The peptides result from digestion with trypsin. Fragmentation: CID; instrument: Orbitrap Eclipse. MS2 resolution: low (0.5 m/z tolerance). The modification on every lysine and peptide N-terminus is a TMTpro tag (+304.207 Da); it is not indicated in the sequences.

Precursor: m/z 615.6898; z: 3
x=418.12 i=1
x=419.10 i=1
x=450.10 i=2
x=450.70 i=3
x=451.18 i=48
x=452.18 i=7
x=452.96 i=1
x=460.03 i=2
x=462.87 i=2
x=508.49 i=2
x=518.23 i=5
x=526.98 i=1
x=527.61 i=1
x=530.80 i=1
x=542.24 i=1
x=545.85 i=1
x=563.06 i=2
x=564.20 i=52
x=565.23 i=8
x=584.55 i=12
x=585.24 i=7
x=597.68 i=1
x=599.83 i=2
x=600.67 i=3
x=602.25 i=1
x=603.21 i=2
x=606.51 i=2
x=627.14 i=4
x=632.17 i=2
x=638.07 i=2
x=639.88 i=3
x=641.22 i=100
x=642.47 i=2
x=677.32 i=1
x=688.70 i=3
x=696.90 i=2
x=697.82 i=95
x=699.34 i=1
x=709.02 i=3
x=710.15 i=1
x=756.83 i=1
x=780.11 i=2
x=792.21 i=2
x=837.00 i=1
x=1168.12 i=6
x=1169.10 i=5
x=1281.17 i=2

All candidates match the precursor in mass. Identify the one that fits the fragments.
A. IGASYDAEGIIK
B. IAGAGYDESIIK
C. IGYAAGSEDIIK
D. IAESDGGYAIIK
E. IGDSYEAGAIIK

Best fit: C
The matched b and y ions number 7 for A, 7 for B, 11 for C, 6 for D and 8 for E.

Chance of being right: 99%
Marked peaks: 451.18 is y1 | 564.20 is y2 | 709.02 is b4 | 1168.12 is b9 | 584.55 is b9++ | 1281.17 is b10 | 641.22 is b10++ | 697.82 is b11++ | 518.23 is b8-H2O++ | 688.70 is b11-H2O++ | 452.18 is y1 isotope | 565.23 is y2 isotope | 710.15 is b4 isotope | 1169.10 is b9 isotope